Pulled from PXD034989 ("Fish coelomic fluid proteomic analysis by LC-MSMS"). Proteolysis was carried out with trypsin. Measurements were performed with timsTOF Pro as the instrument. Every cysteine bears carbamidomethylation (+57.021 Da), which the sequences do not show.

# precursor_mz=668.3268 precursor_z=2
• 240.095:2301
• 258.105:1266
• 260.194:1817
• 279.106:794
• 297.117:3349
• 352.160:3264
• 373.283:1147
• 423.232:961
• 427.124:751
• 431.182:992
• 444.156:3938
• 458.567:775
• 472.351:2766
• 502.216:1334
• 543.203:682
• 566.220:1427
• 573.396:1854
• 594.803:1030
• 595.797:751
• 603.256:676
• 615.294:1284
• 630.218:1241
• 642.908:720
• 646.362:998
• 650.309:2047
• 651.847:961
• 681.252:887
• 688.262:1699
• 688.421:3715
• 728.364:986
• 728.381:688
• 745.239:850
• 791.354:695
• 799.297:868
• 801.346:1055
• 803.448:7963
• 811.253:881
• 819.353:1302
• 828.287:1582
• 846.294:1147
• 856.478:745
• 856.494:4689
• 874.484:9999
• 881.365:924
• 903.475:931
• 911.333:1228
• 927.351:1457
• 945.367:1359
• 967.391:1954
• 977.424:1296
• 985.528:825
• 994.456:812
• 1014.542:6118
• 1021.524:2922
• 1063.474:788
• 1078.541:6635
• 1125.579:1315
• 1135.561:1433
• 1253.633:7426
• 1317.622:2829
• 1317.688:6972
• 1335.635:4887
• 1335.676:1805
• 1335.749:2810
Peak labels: 874.484 is y8 | 803.448 is y7 | 1078.541 is y10 | 1014.542 is y10-64 | 1335.635 is parent | 444.156 is b4-18 | 688.421 is y6 | 297.117 is b3-18 | 1021.524 is y9 | 472.351 is y4 | 240.095 is b2-18 | 573.396 is y5 | 260.194 is y2 | 945.367 is b9-18 | 258.105 is b2 | 630.218 is b6-18 | 373.283 is y3 | 846.294 is b8-18 | 594.803 is y11-18(2+) | 745.239 is b7-18 | 856.478 is y8-18
Possible peptides:
- EQGM(ox)ADDTVIIK	0.99
Theoretical neutral mass: 1334.6388 Da
Precursor error: +0.2 ppm
Bonds covered: 9 of 11
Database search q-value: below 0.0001
Observed mass: 1334.639 Da
Stretches of unproven order: E1-Q2, I11-K12